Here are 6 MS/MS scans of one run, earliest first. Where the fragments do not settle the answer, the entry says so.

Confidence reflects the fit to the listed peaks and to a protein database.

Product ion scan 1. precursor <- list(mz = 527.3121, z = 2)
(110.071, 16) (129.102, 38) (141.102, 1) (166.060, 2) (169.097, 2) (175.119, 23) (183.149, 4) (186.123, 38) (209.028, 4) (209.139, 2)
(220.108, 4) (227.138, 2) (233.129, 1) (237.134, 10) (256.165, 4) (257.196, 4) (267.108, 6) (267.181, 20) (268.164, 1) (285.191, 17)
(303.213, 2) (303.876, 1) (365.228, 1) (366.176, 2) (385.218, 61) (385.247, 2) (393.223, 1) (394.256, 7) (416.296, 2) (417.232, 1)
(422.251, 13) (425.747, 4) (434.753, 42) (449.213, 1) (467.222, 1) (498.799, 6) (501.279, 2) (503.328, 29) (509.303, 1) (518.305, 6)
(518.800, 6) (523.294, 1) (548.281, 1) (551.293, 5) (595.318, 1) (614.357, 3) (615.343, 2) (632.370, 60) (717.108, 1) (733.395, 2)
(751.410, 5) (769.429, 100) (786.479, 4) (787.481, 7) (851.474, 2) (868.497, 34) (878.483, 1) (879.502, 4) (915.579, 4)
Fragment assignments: imm H = 110.07; b2-17 = 169.10; y1 = 175.12; b2 = 186.12; int(VH-28) = 209.14; int(VH) = 237.13; a3 = 257.20; int(HE) = 267.11; b3-18 = 267.18; b3-17 = 268.16; b3 = 285.19; y2 = 303.21; int(KVH) = 365.23; int(VHE) = 366.18; y6^2+ = 385.22; a4 = 394.26; y3 = 416.30; b4 = 422.25; y7-18^2+ = 425.75; y7^2+ = 434.75; int(HESI) = 467.22; y8^2+ = 498.80; y4 = 503.33; parent-18^2+ = 518.31; parent-17^2+ = 518.80; a5 = 523.29; b5 = 551.29; y5-18 = 614.36; y5-17 = 615.34; y5 = 632.37; b7-18 = 733.40; b7 = 751.41; y6 = 769.43; y7-17 = 851.47; y7 = 868.50; b8 = 879.50
Top candidate: GKVHESIKR
Certainty: confident
Elemental formula: C45H80N16O13
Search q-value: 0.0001

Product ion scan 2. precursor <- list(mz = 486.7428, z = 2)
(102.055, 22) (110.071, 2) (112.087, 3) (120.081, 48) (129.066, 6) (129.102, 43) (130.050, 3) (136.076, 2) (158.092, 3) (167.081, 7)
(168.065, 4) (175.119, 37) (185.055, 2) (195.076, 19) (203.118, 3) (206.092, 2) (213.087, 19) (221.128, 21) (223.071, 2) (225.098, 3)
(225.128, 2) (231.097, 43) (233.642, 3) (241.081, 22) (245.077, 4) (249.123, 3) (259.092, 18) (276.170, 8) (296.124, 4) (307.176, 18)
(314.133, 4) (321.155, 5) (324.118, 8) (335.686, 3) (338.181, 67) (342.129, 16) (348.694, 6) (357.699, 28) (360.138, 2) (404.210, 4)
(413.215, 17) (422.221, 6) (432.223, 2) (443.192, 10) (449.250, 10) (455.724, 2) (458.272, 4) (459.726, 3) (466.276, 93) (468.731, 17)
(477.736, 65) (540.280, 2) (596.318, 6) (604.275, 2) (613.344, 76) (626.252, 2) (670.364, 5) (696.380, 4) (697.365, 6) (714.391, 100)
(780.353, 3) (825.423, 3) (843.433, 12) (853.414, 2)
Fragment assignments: a1 = 102.06; imm R-17 = 112.09; imm F = 120.08; imm Y = 136.08; y1-17 = 158.09; y1 = 175.12; int(TF-28) = 221.13; a2 = 231.10; b2-18 = 241.08; int(TF) = 249.12; b2 = 259.09; int(FK) = 276.17; y4^2+ = 307.18; y2-17 = 321.16; y2 = 338.18; b3-18 = 342.13; y5-18^2+ = 348.69; y5^2+ = 357.70; b3 = 360.14; y6-18^2+ = 413.22; y6^2+ = 422.22; y3-17 = 449.25; y3 = 466.28; parent-18^2+ = 477.74; int(TFKY) = 540.28; y4-17 = 596.32; y4 = 613.34; y5-18 = 696.38; y5-17 = 697.37; y5 = 714.39; b6-18 = 780.35; y6-18 = 825.42; y6 = 843.43
Top candidate: EETFKYR
Certainty: confident
Elemental formula: C44H65N11O14
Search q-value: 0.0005

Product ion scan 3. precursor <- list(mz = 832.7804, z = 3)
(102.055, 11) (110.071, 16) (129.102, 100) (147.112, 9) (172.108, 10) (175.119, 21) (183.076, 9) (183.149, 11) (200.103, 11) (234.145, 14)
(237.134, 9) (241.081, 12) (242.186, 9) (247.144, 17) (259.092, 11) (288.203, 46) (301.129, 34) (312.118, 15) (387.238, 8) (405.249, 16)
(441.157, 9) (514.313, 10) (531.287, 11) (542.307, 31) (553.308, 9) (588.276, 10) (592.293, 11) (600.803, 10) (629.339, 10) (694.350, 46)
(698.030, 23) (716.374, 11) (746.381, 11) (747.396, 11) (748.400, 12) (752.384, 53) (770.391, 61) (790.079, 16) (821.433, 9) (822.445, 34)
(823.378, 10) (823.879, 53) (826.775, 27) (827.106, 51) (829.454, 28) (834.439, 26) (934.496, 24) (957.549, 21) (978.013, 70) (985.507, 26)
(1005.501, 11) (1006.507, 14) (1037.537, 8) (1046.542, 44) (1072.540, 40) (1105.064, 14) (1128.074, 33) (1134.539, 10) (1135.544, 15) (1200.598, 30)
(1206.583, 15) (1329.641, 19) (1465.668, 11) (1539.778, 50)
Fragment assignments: imm E = 102.06; imm H = 110.07; y1 = 175.12; b2 = 242.19; y2 = 288.20; int(YH) = 301.13; b3-18 = 387.24; b3 = 405.25; a4 = 514.31; y4 = 531.29; b4 = 542.31; y9-17^2+ = 592.29; y9^2+ = 600.80; b5 = 629.34; y5 = 694.35; y17^3+ = 698.03; b6 = 716.37; y18^3+ = 752.38; y12^2+ = 770.39; y19^3+ = 790.08; y6 = 822.45; parent-18^3+ = 826.78; parent-17^3+ = 827.11; b7 = 829.45; y13^2+ = 834.44; y15^2+ = 934.50; b8 = 957.55; y16^2+ = 978.01; y7 = 985.51; y17-18^2+ = 1037.54; y17^2+ = 1046.54; y8 = 1072.54; b18^2+ = 1105.06; y18^2+ = 1128.07; y9 = 1200.60; y10 = 1329.64; y12 = 1539.78
Top candidate: KIYHSSIKPLEQSYKYNELR
Certainty: confident
Elemental formula: C114H178N30O33
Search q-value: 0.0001

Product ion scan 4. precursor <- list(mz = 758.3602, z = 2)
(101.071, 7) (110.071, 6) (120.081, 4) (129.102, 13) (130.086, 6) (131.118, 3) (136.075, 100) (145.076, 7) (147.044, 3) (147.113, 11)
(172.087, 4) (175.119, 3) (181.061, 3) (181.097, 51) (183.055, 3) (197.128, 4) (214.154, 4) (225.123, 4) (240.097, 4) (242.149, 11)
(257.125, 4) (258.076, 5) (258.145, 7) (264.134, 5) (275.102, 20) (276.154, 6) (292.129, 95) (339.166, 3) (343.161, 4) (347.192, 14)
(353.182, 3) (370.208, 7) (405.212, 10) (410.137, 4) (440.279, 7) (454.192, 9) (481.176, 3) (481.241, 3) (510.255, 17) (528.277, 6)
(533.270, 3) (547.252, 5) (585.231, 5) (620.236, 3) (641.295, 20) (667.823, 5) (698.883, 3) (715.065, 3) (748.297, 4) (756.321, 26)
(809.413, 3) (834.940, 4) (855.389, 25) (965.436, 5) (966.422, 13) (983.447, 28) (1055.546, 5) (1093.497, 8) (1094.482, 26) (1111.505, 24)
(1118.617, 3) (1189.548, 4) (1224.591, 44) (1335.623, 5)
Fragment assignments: imm Q = 101.07; y1-18 = 129.10; y1-17 = 130.09; imm Y = 136.08; y1 = 147.11; int(QI-28) = 214.15; int(QI) = 242.15; int(QQ) = 257.13; y2-18 = 258.15; a2 = 264.13; b2-17 = 275.10; y2 = 276.15; b2 = 292.13; int(QVD) = 343.16; y3 = 347.19; int(QIQ) = 370.21; b3 = 405.21; int(DMY) = 410.14; int(DMYA) = 481.18; y4 = 510.26; b4 = 533.27; y9-18^2+ = 547.25; y5 = 641.30; y11-18^2+ = 667.82; y6 = 756.32; y7 = 855.39; y8-18 = 965.44; y8-17 = 966.42; y8 = 983.45; y9-18 = 1093.50; y9-17 = 1094.48; y9 = 1111.51; y10 = 1224.59; y11-17 = 1335.62
Top candidate: YQIQQVDMYAEK
Certainty: confident
Elemental formula: C67H102N16O22S
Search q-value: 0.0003

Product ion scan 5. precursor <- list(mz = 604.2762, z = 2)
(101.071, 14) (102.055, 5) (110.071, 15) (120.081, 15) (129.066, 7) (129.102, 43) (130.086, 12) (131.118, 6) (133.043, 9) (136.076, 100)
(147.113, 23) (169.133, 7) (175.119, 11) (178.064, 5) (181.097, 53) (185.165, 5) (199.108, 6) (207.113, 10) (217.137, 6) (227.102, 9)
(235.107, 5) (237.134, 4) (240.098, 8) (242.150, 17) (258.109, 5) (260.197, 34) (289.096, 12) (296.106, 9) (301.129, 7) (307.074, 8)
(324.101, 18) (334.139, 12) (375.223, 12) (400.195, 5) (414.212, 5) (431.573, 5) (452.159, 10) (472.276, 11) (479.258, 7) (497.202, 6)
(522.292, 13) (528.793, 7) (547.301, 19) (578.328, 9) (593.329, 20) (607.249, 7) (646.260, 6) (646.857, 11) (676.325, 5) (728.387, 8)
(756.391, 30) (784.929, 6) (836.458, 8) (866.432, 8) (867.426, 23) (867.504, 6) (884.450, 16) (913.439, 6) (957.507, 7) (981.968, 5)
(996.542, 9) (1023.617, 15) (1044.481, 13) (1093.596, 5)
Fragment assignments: imm Q = 101.07; imm F = 120.08; y1-18 = 129.10; y1-17 = 130.09; imm C(cam) = 133.04; imm Y = 136.08; y1 = 147.11; int(YA-28) = 207.11; int(YA) = 235.11; y2 = 260.20; int(C(+57.02)Q) = 289.10; a2 = 296.11; b2 = 324.10; int(AFD) = 334.14; y3 = 375.22; b3 = 452.16; int(YAFD) = 497.20; y4 = 522.29; y5 = 593.33; y6 = 756.39; y7-18 = 866.43; y7-17 = 867.43; y7 = 884.45; y8 = 1044.48
Top candidate: YC(+57.02)QYAFDLK
Certainty: confident
Elemental formula: C56H78N12O16S
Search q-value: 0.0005

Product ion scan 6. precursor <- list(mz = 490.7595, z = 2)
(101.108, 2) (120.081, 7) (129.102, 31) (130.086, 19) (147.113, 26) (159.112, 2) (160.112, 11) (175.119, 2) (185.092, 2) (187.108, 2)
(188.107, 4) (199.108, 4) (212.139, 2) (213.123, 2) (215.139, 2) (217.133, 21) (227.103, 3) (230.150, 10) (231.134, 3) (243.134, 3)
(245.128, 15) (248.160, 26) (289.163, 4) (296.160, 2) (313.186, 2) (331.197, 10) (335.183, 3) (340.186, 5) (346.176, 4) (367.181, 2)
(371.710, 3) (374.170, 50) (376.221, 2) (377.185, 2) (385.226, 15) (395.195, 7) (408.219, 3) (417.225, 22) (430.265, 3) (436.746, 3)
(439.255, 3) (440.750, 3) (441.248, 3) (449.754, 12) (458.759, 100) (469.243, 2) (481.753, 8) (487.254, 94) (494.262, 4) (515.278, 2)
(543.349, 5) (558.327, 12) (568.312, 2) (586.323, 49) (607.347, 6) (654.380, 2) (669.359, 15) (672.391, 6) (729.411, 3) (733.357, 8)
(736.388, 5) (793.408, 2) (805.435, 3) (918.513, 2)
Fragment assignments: a1 = 101.11; y1-18 = 129.10; y1-17 = 130.09; y1 = 147.11; a2 = 230.15; y2-17 = 231.13; y2 = 248.16; y3-64 = 331.20; b6^2+ = 367.18; y3-18 = 377.19; y3 = 395.20; parent-64^2+ = 458.76; parent-18^2+ = 481.75; b4 = 515.28; a5 = 558.33; b5-18 = 568.31; b5 = 586.32; b6-64 = 669.36; b6 = 733.36
Top candidate: KEEKAM(+15.99)TK
Certainty: possible
Lower-ranked matches: KEEKATM(+15.99)K - unlikely
The order of two neighbouring residues is in doubt.

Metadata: In terms of species, the sample is from Homo sapiens. Deep label-free proteomics of cardiac biopsies taken during mitral valve surgery from patients with mitral valve regurgitation and dilated left atrium but no atrial fibrillation, comparing right atrium, left atrium and left ventricle. These runs cover only right atrial biopsies from three individuals, each pre-fractionated into 12 high-pH fractions. Recorded for this sample: material: right atrium biopsy; clinical group: mitral valve regurgitation; fraction: 4. The digest was prepared with trypsin. Measured on Q Exactive (HCD).